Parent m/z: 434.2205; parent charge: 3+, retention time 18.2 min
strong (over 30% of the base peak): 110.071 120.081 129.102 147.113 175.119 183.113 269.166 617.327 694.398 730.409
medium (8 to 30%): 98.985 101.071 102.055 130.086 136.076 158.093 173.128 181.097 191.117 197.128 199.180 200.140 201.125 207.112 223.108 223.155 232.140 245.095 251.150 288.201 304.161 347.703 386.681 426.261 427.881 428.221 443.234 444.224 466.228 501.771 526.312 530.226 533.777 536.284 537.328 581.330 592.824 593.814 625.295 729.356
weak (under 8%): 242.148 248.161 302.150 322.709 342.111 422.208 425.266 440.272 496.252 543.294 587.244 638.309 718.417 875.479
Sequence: FSPM[+15.9949]VADPHKR [0.90]
Modified residues: oxidation on M4
Formula: C57H89N17O16S
Monoisotopic mass: 1299.6394 Da
Bond coverage: 4 of 10
Precursor neutral mass: 1299.640 Da
Peak assignments:
110.071	imm H
269.166	y4 2+
120.081	imm F
175.119	y1
530.226	int. PM[+15.9949]VAD
207.112	a2
537.328	y4
428.221	precursor-H2O 3+
533.777	y9 2+
158.093	y1-NH3
304.161	a3
440.272	y3

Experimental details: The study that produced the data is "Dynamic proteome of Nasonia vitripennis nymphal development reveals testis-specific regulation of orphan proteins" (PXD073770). Origin (species): Nasonia vitripennis. Cleaved with trypsin. Spectra from Q Exactive HF.